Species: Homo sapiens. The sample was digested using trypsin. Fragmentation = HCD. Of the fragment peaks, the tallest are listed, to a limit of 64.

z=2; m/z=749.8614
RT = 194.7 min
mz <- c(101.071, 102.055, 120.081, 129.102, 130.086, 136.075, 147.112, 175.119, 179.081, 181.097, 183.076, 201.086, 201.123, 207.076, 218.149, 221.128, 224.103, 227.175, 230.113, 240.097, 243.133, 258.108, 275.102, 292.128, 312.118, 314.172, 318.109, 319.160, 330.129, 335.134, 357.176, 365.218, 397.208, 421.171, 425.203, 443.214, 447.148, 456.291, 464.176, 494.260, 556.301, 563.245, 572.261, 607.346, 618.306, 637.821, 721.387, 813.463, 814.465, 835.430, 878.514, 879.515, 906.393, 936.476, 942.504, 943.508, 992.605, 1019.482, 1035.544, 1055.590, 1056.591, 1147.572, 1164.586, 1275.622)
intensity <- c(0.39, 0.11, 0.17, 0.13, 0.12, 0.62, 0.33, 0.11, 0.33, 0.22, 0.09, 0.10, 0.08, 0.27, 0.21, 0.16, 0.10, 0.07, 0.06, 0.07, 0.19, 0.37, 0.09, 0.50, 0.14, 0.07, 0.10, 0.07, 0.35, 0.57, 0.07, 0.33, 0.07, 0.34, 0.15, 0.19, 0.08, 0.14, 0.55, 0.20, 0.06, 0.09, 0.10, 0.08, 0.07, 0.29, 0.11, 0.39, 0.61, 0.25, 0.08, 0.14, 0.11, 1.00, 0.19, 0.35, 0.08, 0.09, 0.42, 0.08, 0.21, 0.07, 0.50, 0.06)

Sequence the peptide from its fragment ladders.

The precursor is at m/z 749.8614, its charge is 2+, and its neutral mass is 1497.708 Da.

y series, reading in from the C-terminus, initial value water plus a proton (19.018):
y1 147.112: +128.094 = K
y2 218.149: +71.037 = A
y3 365.218: +147.069 = F
y4 494.260: +129.042 = E
y5 607.346: +113.086 = L/I
y6 721.387: +114.041 = N
y7 835.430: +114.043 = N
y8 936.476: +101.046 = T
y9 1035.544: +99.068 = V
y10 1164.586: +129.042 = E
Last y -> MH+ (whole peptide): 334.13 = a gap of unknown composition

b series, N-terminal end first, starting from the mass of a proton (1.007):
b1 207.076: +206.069 = Y with the terminal +43.01
b2 335.134: +128.058 = Q
b3 464.176: +129.042 = E
b4 563.245: +99.069 = V

Result: [+43.0058]-YQEVTNNLEFAK, 1497.710 Da (calculated). The masses do not tell L from I, so that choice is not read from the ladders.

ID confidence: 99%
Assignments: 101.07 is imm(Q); 102.06 is imm(E); 120.08 is imm(F); 129.10 is y1-H2O; 130.09 is y1-NH3; 136.08 is imm(Y); 147.11 is y1; 179.08 is a1; 201.12 is y2-NH3; 207.08 is b1; 218.15 is y2; 230.11 is internal QE-CO; 240.10 is internal QE-H2O; 243.13 is internal LE; 258.11 is internal QE; 318.11 is b2-NH3; 335.13 is b2; 357.18 is internal QEV; 365.22 is y3; 447.15 is b3-NH3; 464.18 is b3; 494.26 is y4; 563.25 is b4; 607.35 is y5; 637.82 is y11-H2O 2+; 721.39 is y6; 835.43 is y7; 936.48 is y8; 1035.54 is y9; 1164.59 is y10; 1275.62 is y11-NH3
Probably co-isolated: EAELLEPLM[+15.9949]PAIR, 2+, precursor 749.40. Ions: 175.12 is y1; 201.09 is b2; 330.13 is b3; 443.21 is b4; 456.29 is y4; 813.46 is y7; 942.50 is y8; 1055.59 is y9